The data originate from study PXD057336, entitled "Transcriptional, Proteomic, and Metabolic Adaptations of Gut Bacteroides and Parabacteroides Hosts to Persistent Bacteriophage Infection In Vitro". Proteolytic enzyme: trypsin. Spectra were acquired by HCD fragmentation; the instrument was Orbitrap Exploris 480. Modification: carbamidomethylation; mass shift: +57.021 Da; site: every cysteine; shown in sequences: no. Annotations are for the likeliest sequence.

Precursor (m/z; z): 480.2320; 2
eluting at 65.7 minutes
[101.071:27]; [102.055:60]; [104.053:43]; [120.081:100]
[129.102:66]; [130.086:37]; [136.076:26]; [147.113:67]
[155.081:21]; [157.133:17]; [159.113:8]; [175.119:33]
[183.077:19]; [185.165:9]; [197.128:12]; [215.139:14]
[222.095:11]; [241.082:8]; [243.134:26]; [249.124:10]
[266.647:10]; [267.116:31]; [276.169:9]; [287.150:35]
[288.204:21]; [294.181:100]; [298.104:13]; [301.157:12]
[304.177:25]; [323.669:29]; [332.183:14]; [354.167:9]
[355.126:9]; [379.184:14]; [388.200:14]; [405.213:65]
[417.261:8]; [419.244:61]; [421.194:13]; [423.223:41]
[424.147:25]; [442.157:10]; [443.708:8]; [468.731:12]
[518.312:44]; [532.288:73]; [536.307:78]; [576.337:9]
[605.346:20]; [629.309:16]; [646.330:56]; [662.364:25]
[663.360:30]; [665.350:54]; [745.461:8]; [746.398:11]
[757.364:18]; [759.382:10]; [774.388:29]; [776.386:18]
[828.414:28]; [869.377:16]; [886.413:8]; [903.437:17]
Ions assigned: {"y1": 175.119, "y2": 288.204, "y3": 419.244, "y4": 518.312, "y5": 605.346, "y6": 662.364, "b2": 183.077, "b3": 298.104, "b4": 355.126, "b5": 442.157, "y7-H2O": 759.382, "b5-H2O": 424.147, "a2": 155.081, "Q immonium": 101.071, "M immonium": 104.053}
Candidate sequences: {"(pyro)-QADGSVMLR": 0.90}
Modified residues: cyclisation to pyroglutamate on the N-terminus; Backbone bonds with an ion: 7 of 8; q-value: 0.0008; Residues the ladder does not order: Q1-A2
Apparently also in the isolation window: FRLDNQEIEFK, charge 3, m/z 480.25; its peaks: y1 147.113, y2 294.181, b2 304.177, b3 417.261, y3 423.223, b4 532.288, y4 536.307, b5 646.330, y5 665.350, b6 774.388, b7 903.437